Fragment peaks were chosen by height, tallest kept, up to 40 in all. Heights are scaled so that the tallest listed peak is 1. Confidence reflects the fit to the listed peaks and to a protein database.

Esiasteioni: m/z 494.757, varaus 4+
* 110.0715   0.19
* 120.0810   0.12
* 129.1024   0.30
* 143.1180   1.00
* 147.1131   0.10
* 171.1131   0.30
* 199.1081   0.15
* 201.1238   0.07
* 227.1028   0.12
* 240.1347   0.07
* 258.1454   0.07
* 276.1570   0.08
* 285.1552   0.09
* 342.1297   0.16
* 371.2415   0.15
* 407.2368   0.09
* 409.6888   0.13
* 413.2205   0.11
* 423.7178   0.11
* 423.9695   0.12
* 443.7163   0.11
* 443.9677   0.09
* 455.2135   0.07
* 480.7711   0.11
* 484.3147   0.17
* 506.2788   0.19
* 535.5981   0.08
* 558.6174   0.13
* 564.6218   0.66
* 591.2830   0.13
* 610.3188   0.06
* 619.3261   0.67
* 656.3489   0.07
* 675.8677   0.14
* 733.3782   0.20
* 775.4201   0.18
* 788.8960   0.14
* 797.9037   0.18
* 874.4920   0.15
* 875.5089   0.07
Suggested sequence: GLNPEDLPEHVEELKEK
Confidence: 0.99
Mods: none
Calculated monoisotopic mass: 1974.9898 Da
Intensity explained: 78%
Bond coverage: 11 of 16
Protein: Large ribosomal subunit protein uL18 (rpl18, Q6LXD4)
Measured neutral mass: 1974.999 Da
Stretches of unproven order: G1-L2, P8-E9, E12-K15
Peak labels: {"143.1180": "a2", "619.3261": "y10 2+", "564.6218": "y14 3+", "129.1024": "y1-H2O", "171.1131": "b2", "733.3782": "y12 2+", "506.2788": "y8 2+", "110.0715": "imm H", "797.9037": "y13 2+", "775.4201": "y6", "342.1297": "internal PED", "199.1081": "internal PE-CO", "874.4920": "y7", "675.8677": "y11 2+", "788.8960": "y13-H2O 2+", "227.1028": "internal PE", "423.9695": "y14 4+ 13C", "413.2205": "y10 3+", "423.7178": "y14 4+", "147.1131": "y1", "285.1552": "b3", "276.1570": "y2", "455.2135": "internal PEDL", "258.1454": "y2-H2O", "610.3188": "y10-H2O 2+"}

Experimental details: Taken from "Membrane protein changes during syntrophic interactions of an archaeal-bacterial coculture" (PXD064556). Organisms in this study: Nitratidesulfovibrio vulgaris str. Hildenborough and Methanococcus maripaludis S2. Sample conditions: treatment: monoculture; material: whole cells; medium: CCMA medium, anaerobic, 37 °C; time: stationary phase. The protease used was trypsin. The peptide ions were fragmented by HCD; the mass spectrometer was Orbitrap Exploris 480.